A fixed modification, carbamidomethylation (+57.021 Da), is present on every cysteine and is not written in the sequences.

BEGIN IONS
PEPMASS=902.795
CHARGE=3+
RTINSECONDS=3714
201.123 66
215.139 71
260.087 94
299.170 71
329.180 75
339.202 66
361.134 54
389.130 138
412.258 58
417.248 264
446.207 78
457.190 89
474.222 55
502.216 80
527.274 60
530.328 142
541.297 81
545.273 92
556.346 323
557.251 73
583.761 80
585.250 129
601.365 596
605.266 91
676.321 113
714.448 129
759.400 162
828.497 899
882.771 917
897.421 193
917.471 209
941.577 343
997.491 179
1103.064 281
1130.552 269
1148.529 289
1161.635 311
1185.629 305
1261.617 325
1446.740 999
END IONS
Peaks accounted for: 417.248 = y(4); 530.328 = y(5); 601.365 = y(6); 714.448 = y(7); 828.497 = y(8); 941.577 = y(9); 1446.740 = y(13); 260.087 = b(3); 389.130 = b(4); 502.216 = b(5); 201.123 = y(2)-NH3; 329.180 = y(3)-NH3; 585.250 = b(6)-H2O; 361.134 = a(4); 474.222 = a(5); 215.139 = int. LT; 299.170 = int. NIA; 412.258 = int. INIA; 446.207 = int. MADK
Likeliest peptide: SGDELTLMADKVFDNEINIAIAQAK [fairly confident]
Molecular formula: C117H192N30O41S | Calculated mass: 2705.3582 Da | Matched intensity: 49% | Backbone bonds with an ion: 10 of 24 | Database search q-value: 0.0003 | From protein: leucine--tRNA ligase (PPAR00522_LOCUS6220, A0A7S0UUZ6) | Measured neutral mass: 2705.363 Da

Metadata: The sample was prepared from Polytomella sp. SAG 198.80. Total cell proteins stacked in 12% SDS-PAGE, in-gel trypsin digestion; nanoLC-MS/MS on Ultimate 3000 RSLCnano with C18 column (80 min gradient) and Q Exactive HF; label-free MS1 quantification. Experimental condition: strain: SAG 198.80; material: cells; medium: HBP medium with butyrate (1 gC/L); time: exponential growth phase. The protease used was trypsin. Instrument for these spectra: Q Exactive HF.